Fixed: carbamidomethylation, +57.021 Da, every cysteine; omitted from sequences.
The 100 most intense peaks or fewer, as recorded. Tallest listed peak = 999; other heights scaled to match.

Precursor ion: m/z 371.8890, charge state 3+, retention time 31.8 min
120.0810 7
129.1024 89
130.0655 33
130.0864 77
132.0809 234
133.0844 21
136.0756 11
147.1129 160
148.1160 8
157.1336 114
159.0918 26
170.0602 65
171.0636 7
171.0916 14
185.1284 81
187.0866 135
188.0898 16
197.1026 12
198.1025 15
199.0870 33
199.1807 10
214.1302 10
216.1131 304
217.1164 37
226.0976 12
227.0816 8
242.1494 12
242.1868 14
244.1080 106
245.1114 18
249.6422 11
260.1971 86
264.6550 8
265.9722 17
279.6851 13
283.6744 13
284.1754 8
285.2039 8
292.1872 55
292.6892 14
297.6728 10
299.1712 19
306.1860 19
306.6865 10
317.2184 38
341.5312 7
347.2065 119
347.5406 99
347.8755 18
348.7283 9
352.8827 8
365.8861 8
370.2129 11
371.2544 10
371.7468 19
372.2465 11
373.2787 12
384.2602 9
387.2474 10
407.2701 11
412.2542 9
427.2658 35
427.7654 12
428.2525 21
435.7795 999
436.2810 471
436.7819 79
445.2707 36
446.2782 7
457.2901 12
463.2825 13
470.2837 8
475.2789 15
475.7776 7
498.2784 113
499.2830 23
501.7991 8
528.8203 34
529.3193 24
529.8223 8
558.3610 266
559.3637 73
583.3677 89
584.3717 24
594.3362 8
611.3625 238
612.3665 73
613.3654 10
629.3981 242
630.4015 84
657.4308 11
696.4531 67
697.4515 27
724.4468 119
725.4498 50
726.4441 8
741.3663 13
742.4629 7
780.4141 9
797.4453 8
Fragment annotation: 147.1129 [y1+ +K], 260.1971 [y2+ +I], 558.3610 [y5+ +GQI], 279.6851 [y5++], 657.4308 [y6+ +V], 407.2701 [y7++ +R], 435.7795 [y8++ +G], 528.8203 [y9++ +W], 352.8827 [y9+++], 244.1080 [b2+ +GW], 129.1024 [y1-H2O+], 130.0864 [y1-NH3+], 242.1868 [y2-H2O+], 427.2658 [y8-NH3++], 226.0976 [b2-H2O+], 216.1131 [a2+], 365.8861 [precursor-H2O+++], 214.1302 [int(GR)], 242.1494 [int(QI)], 299.1712 [int(GQI)], 412.2542 [int(GQII)], 159.0918 [imm W], 148.1160 [y1+ isotope], 217.1164 [a2+ isotope], 245.1114 [b2+ isotope], 427.7654 [y8-NH3++ isotope], 436.2810 [y8++ isotope], 436.7819 [y8++ 2nd isotope], 529.3193 [y9++ isotope], 529.8223 [y9++ 2nd isotope], 559.3637 [y5+ isotope]
Putative peptide: GWGRVGQIIK
Confidence in the match: firm, 99%
Modifications: none
Molecular formula: C51H84N16O12
Monoisotopic mass: 1112.6455 Da
Mass error: -0.3 ppm
Backbone bonds with an ion: 7 of 9
Measured neutral mass: 1112.645 Da

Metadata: The sample: run type: standard. Ions fragmented via HCD. Sample: chemically synthesised peptides.